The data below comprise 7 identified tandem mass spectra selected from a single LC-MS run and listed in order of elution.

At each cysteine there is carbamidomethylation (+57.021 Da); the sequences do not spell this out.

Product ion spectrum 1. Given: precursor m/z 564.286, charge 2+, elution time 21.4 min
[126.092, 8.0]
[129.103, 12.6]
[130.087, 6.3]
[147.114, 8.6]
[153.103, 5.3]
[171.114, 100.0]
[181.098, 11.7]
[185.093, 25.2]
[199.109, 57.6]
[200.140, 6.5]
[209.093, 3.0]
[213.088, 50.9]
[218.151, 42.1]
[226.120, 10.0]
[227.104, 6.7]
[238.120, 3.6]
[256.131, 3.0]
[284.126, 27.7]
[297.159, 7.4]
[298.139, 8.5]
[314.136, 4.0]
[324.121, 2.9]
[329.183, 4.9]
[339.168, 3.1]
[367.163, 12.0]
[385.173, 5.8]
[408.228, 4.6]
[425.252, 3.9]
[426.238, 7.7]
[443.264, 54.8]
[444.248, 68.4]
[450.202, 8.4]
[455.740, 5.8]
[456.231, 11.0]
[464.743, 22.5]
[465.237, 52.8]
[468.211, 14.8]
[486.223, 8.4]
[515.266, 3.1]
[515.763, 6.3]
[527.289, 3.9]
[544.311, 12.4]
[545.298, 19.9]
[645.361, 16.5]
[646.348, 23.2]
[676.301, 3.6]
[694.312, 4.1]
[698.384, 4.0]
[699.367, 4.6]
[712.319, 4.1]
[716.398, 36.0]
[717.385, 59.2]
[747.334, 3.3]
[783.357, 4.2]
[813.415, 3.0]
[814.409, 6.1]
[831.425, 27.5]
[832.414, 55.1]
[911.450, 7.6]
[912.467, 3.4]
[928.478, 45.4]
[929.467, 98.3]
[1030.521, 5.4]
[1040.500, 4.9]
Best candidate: PTPDATTPQ[+0.9840]AK
Posterior probability: 99%
Formula: C48H78N12O19
Calculated mass: 1126.5506 Da
Precursor neutral mass: 1126.557 Da
Order not fixed by the main ion series: P8-Q9
Peak identities: 147.114 y1; 218.151 y2; 444.248 y4; 545.298 y5; 646.348 y6; 717.385 y7; 832.414 y8; 929.467 y9; 465.237 y9^2+; 1030.521 y10; 515.763 y10^2+; 199.109 b2; 129.103 y1-18; 130.087 y1-17; 200.140 y2-18; 329.183 y3-18; 426.238 y4-18; 527.289 y5-18; 699.367 y7-18; 814.409 y8-18; 911.450 y9-18; 456.231 y9-18^2+; 181.098 b2-18; 171.114 a2; 185.093 int(PD-28); 213.088 int(PD); 227.104 int(PQ[+0.9840]); 284.126 int(PDA); 314.136 int(TPD); 385.173 int(TPDA); 486.223 int(PDATT)

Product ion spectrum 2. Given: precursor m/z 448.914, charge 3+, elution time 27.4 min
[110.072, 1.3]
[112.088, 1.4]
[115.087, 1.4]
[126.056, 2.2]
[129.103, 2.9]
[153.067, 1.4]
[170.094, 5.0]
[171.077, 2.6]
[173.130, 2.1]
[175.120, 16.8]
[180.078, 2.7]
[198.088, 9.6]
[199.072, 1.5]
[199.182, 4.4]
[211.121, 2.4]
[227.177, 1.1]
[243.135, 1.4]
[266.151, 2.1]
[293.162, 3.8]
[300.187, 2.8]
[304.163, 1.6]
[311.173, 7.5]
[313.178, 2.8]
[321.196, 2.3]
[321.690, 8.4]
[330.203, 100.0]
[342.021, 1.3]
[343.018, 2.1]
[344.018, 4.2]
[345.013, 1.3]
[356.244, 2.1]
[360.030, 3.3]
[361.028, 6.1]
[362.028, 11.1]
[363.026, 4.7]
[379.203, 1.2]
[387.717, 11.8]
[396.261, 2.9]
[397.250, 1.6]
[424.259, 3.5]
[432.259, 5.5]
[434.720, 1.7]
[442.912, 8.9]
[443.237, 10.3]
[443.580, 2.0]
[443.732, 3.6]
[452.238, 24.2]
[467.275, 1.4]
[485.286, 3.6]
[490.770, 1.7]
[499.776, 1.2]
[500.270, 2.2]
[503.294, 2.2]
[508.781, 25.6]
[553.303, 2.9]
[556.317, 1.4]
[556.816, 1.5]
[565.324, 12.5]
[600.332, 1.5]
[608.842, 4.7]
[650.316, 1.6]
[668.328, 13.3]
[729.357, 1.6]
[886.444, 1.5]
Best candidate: QSLIEDARKER
Posterior probability: 99%
Formula: C55H97N19O20
Calculated mass: 1343.7157 Da
Precursor neutral mass: 1343.720 Da
Order not fixed by the main ion series: A7-R8
Peak identities: 175.120 y1; 304.163 y2; 432.259 y3; 330.203 y5^2+; 387.717 y6^2+; 452.238 y7^2+; 508.781 y8^2+; 565.324 y9^2+; 608.842 y10^2+; 321.196 y5-18^2+; 321.690 y5-17^2+; 379.203 y6-17^2+; 886.444 y7-17; 499.776 y8-18^2+; 500.270 y8-17^2+; 556.317 y9-18^2+; 600.332 y10-17^2+; 198.088 b2-18; 199.072 b2-17; 311.173 b3-18; 424.259 b4-18; 553.303 b5-18; 668.328 b6-18; 442.912 prec-18^3+; 443.237 prec-17^3+; 199.182 int(LI-28); 227.177 int(LI); 243.135 int(IE); 356.244 int(ARK); 485.286 int(ARKE); 112.088 immonium R-17; 556.816 y9-18^2+ isotope

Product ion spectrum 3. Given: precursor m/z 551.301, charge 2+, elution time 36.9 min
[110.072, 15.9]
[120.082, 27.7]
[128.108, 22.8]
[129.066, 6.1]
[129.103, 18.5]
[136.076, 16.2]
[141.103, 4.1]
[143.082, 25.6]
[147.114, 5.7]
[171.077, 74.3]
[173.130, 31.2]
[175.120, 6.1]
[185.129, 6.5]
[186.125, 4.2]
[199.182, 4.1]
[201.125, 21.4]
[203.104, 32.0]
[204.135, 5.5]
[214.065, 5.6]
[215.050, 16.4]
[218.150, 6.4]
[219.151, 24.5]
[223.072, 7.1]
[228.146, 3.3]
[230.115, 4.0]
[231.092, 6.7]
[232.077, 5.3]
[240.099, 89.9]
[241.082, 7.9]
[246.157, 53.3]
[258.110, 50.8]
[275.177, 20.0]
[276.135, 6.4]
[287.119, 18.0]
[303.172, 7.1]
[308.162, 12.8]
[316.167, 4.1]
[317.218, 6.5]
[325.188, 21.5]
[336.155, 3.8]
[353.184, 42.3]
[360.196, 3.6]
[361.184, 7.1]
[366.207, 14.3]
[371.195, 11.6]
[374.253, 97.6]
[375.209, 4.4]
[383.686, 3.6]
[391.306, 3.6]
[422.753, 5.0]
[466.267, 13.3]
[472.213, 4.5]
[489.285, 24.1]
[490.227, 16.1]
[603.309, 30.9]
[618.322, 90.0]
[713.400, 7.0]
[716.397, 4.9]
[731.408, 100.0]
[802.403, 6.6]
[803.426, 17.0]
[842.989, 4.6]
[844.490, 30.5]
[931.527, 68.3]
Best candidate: [+42.0106]-QSLIEDARK
Posterior probability: 99%
Formula: C46H80N14O17
Calculated mass: 1100.5826 Da
Precursor neutral mass: 1100.587 Da
Order not fixed by the main ion series: A7-R8
Peak identities: 147.114 y1; 374.253 y3; 489.285 y4; 618.322 y5; 731.408 y6; 366.207 y6^2+; 844.490 y7; 422.753 y7^2+; 931.527 y8; 466.267 y8^2+; 171.077 b1; 258.110 b2; 371.195 b3; 129.103 y1-18; 713.400 y6-18; 240.099 b2-18; 241.082 b2-17; 353.184 b3-18; 143.082 a1; 230.115 a2; 173.130 int(SL-28); 201.125 int(SL); 228.146 int(AR)

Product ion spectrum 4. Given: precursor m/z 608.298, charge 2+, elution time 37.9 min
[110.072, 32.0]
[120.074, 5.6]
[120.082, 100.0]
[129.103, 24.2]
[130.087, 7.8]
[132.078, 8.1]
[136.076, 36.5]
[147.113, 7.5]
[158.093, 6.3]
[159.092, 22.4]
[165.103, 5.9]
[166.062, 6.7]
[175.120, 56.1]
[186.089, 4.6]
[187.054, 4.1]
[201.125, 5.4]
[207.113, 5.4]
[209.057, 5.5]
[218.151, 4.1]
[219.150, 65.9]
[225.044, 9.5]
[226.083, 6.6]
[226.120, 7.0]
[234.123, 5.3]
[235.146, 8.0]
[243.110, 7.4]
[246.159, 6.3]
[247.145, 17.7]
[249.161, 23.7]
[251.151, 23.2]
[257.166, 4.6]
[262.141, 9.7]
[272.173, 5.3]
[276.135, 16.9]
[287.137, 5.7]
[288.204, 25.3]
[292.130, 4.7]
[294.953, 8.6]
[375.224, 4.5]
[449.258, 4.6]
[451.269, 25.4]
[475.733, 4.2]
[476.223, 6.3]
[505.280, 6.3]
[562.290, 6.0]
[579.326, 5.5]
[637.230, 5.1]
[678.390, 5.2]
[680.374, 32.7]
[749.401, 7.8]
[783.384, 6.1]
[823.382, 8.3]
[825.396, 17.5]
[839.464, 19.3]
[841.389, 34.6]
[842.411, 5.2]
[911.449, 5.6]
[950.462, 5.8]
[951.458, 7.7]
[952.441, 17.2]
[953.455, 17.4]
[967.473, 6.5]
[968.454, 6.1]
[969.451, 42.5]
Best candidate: VFQ[+0.9840]CTQYIR
Posterior probability: 98%
Formula: C54H82N14O16S
Calculated mass: 1214.5754 Da
Precursor neutral mass: 1214.581 Da
Order not fixed by the main ion series: V1-F2, Q3-C4
Peak identities: 175.120 y1; 288.204 y2; 451.269 y3; 579.326 y4; 680.374 y5; 969.451 y7; 247.145 b2; 158.093 y1-17; 823.382 y6-17; 476.223 y7-18^2+; 219.150 a2; 292.130 int(QY); 120.082 immonium F; 136.076 immonium Y

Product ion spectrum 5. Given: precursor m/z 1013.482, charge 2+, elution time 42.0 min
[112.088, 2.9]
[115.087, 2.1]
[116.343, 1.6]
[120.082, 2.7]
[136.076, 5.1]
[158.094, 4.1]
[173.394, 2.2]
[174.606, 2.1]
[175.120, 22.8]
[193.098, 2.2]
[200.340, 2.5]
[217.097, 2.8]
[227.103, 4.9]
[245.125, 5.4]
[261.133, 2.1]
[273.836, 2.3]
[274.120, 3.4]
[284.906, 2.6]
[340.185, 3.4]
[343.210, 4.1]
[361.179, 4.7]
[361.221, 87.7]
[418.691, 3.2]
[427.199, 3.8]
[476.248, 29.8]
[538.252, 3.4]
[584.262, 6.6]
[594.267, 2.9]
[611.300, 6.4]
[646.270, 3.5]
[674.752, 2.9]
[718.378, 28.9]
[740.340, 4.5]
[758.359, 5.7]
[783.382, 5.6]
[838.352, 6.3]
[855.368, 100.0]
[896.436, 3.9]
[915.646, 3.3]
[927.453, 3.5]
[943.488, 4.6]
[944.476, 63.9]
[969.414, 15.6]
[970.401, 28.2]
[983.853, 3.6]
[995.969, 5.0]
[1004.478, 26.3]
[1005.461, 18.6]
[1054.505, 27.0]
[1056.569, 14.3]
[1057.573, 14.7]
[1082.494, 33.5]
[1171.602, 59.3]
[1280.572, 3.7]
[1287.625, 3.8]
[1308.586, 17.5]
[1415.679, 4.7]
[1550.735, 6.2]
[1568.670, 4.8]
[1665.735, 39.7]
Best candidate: FSGYREDNIPQ[+0.9840]LEDVSR
Posterior probability: 99%
Formula: C87H132N24O32
Calculated mass: 2024.9439 Da
Precursor neutral mass: 2024.949 Da
Order not fixed by the main ion series: F1-S2, G3-R5, P10-Q11, L12-E13, V15-S16
Peak identities: 175.120 y1; 361.221 y3; 476.248 y4; 718.378 y6; 944.476 y8; 1057.573 y9; 1171.602 y10; 1415.679 y12; 896.436 y15^2+; 611.300 b5; 740.340 b6; 855.368 b7; 969.414 b8; 1082.494 b9; 1308.586 b11; 1550.735 b13; 1665.735 b14; 158.094 y1-17; 245.125 y2-17; 343.210 y3-18; 927.453 y8-17; 217.097 b2-18; 274.120 b3-18; 594.267 b5-17; 838.352 b7-17; 1054.505 a9; 1004.478 prec-18^2+; 227.103 int(PQ[+0.9840]); 584.262 int(PQ[+0.9840]LED); 112.088 immonium R-17; 120.082 immonium F; 136.076 immonium Y

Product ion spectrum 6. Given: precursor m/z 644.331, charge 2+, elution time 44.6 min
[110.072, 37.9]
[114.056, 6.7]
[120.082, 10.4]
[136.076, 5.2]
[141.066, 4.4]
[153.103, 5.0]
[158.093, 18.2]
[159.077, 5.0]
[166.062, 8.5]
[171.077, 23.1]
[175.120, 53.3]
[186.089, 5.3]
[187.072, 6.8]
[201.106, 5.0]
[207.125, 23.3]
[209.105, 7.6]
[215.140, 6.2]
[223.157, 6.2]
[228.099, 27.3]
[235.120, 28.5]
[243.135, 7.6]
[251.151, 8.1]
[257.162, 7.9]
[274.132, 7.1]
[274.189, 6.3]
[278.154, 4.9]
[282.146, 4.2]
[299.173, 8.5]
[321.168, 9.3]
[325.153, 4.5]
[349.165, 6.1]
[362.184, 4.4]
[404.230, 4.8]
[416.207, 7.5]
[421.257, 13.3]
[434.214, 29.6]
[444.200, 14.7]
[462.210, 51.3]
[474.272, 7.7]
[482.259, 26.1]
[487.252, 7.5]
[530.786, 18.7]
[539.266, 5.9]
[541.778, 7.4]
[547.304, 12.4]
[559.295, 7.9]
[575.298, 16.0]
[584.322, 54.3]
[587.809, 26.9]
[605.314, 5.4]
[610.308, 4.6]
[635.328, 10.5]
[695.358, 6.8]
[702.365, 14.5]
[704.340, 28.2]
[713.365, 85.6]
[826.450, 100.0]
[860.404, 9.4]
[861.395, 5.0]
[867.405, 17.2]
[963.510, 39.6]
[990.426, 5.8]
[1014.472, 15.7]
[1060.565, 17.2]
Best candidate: [+42.0106]-AGGPHLEYFVR
Posterior probability: 99%
Formula: C60H86N16O16
Calculated mass: 1286.6408 Da
Precursor neutral mass: 1286.647 Da
Order not fixed by the main ion series: none
Peak identities: 175.120 y1; 274.189 y2; 421.257 y3; 584.322 y4; 713.365 y5; 826.450 y6; 963.510 y7; 482.259 y7^2+; 1060.565 y8; 530.786 y8^2+; 559.295 y9^2+; 587.809 y10^2+; 114.056 b1; 171.077 b2; 228.099 b3; 325.153 b4; 462.210 b5; 575.298 b6; 704.340 b7; 867.405 b8; 1014.472 b9; 158.093 y1-17; 257.162 y2-17; 404.230 y3-17; 695.358 y5-18; 444.200 b5-18; 434.214 a5; 547.304 a6; 635.328 prec-18^2+; 207.125 int(PH-28); 215.140 int(LE-28); 223.157 int(HL-28); 235.120 int(PH); 243.135 int(LE); 251.151 int(HL); 349.165 int(GGPH); 110.072 immonium H; 120.082 immonium F; 136.076 immonium Y

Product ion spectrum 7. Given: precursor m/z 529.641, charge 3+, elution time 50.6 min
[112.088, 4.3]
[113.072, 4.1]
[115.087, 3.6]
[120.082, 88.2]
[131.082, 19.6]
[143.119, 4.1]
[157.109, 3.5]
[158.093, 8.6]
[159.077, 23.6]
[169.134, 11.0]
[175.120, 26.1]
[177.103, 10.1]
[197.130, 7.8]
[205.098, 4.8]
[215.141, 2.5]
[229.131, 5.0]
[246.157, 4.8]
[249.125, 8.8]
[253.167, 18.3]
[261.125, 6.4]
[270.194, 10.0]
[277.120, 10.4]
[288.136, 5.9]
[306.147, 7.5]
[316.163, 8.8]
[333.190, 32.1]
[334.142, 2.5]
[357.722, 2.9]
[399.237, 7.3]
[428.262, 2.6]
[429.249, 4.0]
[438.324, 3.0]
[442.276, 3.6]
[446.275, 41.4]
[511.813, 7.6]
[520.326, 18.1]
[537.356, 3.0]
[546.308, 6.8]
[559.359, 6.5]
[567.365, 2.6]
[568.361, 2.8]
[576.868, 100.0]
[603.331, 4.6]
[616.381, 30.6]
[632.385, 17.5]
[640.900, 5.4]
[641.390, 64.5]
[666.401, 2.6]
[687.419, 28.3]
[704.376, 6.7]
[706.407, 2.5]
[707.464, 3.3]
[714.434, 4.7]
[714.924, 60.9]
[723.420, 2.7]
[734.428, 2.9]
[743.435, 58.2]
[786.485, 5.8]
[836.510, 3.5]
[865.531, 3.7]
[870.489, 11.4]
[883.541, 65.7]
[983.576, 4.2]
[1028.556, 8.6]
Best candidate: TGFQ[+0.9840]LRPVAGLLSAR
Posterior probability: 99%
Formula: C71H119N21O20
Calculated mass: 1585.8940 Da
Precursor neutral mass: 1585.901 Da
Order not fixed by the main ion series: none
Peak identities: 175.120 y1; 246.157 y2; 333.190 y3; 446.275 y4; 559.359 y5; 616.381 y6; 687.419 y7; 786.485 y8; 883.541 y9; 442.276 y9^2+; 520.326 y10^2+; 576.868 y11^2+; 641.390 y12^2+; 714.924 y13^2+; 743.435 y14^2+; 159.077 b2; 306.147 b3; 704.376 b6; 1028.556 b10; 157.109 y1-18; 158.093 y1-17; 229.131 y2-17; 316.163 y3-17; 428.262 y4-18; 429.249 y4-17; 865.531 y9-18; 511.813 y10-17^2+; 632.385 y12-18^2+; 706.407 y13-17^2+; 734.428 y14-18^2+; 288.136 b3-18; 131.082 a2; 169.134 int(PV-28); 177.103 int(GF-28); 197.130 int(PV); 205.098 int(GF); 249.125 int(FQ[+0.9840]-28); 270.194 int(LR); 277.120 int(FQ[+0.9840]); 334.142 int(GFQ[+0.9840]); 399.237 int(Q[+0.9840]LR); 546.308 int(FQ[+0.9840]LR); 112.088 immonium R-17; 120.082 immonium F

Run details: The analysed material came from Homo sapiens. enzyme=trypsin. Fragmentation type: HCD.